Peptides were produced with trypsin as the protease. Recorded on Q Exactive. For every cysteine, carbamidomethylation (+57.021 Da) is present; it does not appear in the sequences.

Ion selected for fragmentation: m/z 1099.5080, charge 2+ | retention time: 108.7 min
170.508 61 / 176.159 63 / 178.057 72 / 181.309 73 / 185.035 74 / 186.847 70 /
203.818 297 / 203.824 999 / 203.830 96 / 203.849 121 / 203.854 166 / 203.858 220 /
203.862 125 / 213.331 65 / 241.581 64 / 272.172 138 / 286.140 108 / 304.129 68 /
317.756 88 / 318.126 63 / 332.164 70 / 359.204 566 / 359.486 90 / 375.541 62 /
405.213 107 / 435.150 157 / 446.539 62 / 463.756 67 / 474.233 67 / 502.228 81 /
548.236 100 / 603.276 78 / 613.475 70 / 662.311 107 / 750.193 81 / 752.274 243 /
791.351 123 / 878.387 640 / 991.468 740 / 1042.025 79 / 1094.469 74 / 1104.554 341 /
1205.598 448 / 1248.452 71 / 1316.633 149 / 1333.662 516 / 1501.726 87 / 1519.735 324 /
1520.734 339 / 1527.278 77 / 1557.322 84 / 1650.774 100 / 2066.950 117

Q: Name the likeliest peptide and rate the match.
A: IDGFDMWQTLLSESTDSPR 99%

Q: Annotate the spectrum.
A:
- 272.172: y2
- 286.140: b3
- 318.126: internal-MW
- 359.204: y3
- 435.150: internal-DGFD
- 474.233: y4
- 548.236: b5
- 662.311: y6
- 791.351: y7
- 878.387: y8
- 991.468: y9
- 1094.469: b9
- 1104.554: y10
- 1205.598: y11
- 1316.633: y12-NH3
- 1333.662: y12
- 1501.726: y13-H2O
- 1519.735: y13
- 1520.734: y13 iso1
- 1650.774: y14